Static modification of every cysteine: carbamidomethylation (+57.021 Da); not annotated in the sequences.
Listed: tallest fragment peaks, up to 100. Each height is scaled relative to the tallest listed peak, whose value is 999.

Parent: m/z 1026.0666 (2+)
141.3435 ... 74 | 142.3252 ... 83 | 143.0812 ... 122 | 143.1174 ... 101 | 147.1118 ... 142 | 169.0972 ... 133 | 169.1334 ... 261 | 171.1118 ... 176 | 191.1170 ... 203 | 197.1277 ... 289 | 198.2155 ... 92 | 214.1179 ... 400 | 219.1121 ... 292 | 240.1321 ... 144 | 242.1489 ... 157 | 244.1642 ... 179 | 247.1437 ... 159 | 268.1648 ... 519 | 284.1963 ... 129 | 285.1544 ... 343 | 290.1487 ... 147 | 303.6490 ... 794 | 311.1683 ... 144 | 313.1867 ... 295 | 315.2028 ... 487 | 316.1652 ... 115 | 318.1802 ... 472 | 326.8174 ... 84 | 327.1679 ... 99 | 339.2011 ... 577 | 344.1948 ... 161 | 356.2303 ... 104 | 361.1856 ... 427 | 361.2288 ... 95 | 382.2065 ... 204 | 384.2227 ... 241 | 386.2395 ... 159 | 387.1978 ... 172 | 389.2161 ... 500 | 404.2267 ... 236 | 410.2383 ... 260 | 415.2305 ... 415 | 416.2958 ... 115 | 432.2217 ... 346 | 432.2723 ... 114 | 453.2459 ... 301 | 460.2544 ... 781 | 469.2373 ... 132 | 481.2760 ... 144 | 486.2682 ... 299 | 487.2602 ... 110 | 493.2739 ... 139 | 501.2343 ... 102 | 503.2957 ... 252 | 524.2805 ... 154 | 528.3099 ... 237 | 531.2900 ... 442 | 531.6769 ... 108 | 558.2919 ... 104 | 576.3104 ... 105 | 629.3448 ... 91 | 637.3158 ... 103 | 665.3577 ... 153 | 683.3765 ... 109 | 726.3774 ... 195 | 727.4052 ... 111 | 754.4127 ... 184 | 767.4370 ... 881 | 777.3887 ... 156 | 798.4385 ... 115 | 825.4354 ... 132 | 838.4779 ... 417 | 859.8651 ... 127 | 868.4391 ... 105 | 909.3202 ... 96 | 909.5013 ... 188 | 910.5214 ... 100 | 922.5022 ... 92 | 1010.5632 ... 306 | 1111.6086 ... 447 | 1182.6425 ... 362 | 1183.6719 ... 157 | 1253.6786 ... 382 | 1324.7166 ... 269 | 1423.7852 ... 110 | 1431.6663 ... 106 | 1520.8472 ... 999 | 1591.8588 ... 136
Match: AFVAAAPVAAATTAAPAAAAAPAK
Confidence in the match: very high
Formula: C93H151N25O27
Matched intensity: 64%
Cleavages seen: 18 of 23
From protein: Large ribosomal subunit protein uL10 (RPLP0, P05388)
Position in protein: 274-297
Residues whose order the peaks leave open: A1-F2, P16-A18, P22-A23
Interpreted peaks: y1 +K (147.1118), y3 +PA (315.2028), y4 +A (386.2395), y6 +AA (528.3099), y9 +PAA (767.4370), y10 +A (838.4779), y11 +A (909.5013), y12 +T (1010.5632), y13 +T (1111.6086), y14 +A (1182.6425), y15 +A (1253.6786), y16 +A (1324.7166), y17 +V (1423.7852), y18 +P (1520.8472), y19 +A (1591.8588), b2 +AF (219.1121), b3 +V (318.1802), b4 +A (389.2161), b5 +A (460.2544), b6 +A (531.2900), b8 +PV (727.4052), b9 +A (798.4385), b11-18 (922.5022), a2 (191.1170), a6 (503.2957), internal-AA (143.0812), internal-VA-28 (143.1174), internal-AP (169.0972), internal-PV-28 (169.1334), internal-VA (171.1118), internal-PV (197.1277), internal-AAA (214.1179), internal-AAP (240.1321), internal-VAA (242.1489), internal-FV (247.1437), internal-APV (268.1648), internal-AAAA (285.1544), internal-AAAP (311.1683), internal-VAAA (313.1867), internal-AAPV (339.2011), internal-PAAAA (382.2065), internal-PVAAA (410.2383), internal-PAAAAA (453.2459)

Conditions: Species listed for the study: Caenorhabditis elegans and Homo sapiens. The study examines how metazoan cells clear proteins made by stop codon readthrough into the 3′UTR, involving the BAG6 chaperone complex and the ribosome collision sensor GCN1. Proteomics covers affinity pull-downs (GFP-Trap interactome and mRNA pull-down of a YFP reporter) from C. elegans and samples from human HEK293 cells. The digesting enzyme was trypsin. Setup: Q Exactive HF, HCD.